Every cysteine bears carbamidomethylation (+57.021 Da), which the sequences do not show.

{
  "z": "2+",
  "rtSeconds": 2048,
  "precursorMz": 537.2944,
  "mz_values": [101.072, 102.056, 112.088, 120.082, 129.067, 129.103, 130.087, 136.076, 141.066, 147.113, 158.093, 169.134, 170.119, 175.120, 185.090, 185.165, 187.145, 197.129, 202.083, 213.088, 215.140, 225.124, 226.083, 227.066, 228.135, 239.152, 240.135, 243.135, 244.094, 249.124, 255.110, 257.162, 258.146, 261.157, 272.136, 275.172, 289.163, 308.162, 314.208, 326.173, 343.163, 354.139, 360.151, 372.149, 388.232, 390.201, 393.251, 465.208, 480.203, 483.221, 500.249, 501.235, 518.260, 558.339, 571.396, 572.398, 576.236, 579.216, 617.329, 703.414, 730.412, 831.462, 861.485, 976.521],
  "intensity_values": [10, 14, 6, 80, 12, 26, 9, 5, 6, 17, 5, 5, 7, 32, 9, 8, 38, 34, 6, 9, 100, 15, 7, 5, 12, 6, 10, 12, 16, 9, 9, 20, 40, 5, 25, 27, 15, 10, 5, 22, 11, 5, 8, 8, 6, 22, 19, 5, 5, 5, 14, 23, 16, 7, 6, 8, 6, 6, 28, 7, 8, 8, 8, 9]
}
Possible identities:
1) ELTLVQDQK, 99%
PTMs: none | Elemental formula: C46H80N12O17 | Order taken from the database: E1-L2
Peaks accounted for:
- 147.113: y1+
- 275.172: y2+
- 390.201: y3+
- 518.260: y4+
- 617.329: y5+
- 730.412: y6+
- 831.462: y7+
- 243.135: b2+
- 129.103: y1-H2O+
- 130.087: y1-NH3+
- 257.162: y2-H2O+
- 258.146: y2-NH3+
- 500.249: y4-H2O+
- 501.235: y4-NH3+
- 225.124: b2-H2O+
- 326.173: b3-H2O+
- 102.056: a1+
- 215.140: a2+
- 314.208: internal TLV
- 343.163: internal VQD
- 101.072: imm Q

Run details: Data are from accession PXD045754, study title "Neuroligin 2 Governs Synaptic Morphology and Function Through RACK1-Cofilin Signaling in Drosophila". Sampled organism(s): Drosophila melanogaster. Recorded for this sample: extract: affinity pull-down. Digestion: trypsin. Instrument: Q Exactive; fragmentation: HCD.